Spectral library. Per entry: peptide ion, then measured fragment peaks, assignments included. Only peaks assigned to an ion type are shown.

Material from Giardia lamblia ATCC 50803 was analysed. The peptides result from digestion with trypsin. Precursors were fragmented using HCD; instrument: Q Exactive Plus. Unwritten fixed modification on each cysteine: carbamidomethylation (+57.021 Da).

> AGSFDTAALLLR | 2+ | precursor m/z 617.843
  86.097 [1000] imm. L/I
  88.040 [55] imm. D
  101.071 [84] a2
  120.081 [601] imm. F
  129.066 [60] b2
  158.092 [125] y1-17
  175.119 [141] y1
  216.097 [87] b3
  288.202 [49] y2
  585.409 [123] y5
  656.446 [122] y6
  757.493 [173] y7
  872.521 [209] y8
  1019.584 [207] y9
Certainty: very high